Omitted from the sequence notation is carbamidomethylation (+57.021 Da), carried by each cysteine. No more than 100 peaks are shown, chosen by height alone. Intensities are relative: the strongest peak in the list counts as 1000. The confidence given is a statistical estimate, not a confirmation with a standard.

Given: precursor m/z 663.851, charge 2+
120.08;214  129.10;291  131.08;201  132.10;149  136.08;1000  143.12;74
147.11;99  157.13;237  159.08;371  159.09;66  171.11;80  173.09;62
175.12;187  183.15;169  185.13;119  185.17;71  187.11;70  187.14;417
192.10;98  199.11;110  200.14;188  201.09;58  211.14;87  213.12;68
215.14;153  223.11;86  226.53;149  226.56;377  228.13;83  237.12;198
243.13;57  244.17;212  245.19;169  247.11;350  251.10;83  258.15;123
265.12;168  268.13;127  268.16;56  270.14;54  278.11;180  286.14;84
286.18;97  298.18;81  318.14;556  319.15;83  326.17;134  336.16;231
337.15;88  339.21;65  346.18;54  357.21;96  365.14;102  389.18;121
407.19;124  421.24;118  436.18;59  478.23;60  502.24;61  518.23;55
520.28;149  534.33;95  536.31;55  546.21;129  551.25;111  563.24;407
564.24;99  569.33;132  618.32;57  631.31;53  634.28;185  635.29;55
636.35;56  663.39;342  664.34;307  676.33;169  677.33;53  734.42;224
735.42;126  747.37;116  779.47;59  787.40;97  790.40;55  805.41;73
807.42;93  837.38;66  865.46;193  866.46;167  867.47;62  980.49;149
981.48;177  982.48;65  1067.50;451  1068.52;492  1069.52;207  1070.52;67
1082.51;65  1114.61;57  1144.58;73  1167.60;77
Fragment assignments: 132.10 y1 +L, 245.19 y2 +I, 807.42 y7, 265.12 b2 +YT, 336.16 b3 +A, 520.28 b5 +IA, 805.41 b8 +PTS, 1082.51 b10 +YN, 790.40 y7-NH3, 247.11 b2-H2O, 318.14 b3-H2O, 787.40 b8-H2O, 237.12 a2, 268.13 PTS-H2O internal, 268.16 TAI-H2O internal, 270.14 APT internal, 286.14 PTS internal, 286.18 TAI internal, 357.21 TAIA internal, 365.14 SYN internal, 478.23 SYNI internal, 563.24 PTSYN internal, 676.33 PTSYNI internal, 136.08 Y immonium, 319.15 b3-H2O iso1, 564.24 PTSYN internal iso1, 677.33 PTSYNI internal iso1
Hits: {"YTAIAPTSYNIL": "99%"}
Modifications: none
Molecular formula: C62H95N13O19
Calculated mass: 1325.6867 Da
Intensity explained: 32%
Source protein: Uncharacterized protein (Ferpe_1343, H9UD27)
Taxon: Fervidobacterium pennivorans
Measured neutral mass: 1325.687 Da
Stretches of unproven order: Y1-T2, I4-A5, P6-S8, Y9-N10

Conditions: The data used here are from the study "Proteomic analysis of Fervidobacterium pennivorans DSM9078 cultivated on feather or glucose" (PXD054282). The sample material stems from Fervidobacterium pennivorans DSM 9078. Experimental condition: strain: DSM 9078; genome: CP003260. The protein sample was treated with trypsin for digestion. Spectrometer: Orbitrap Exploris 480.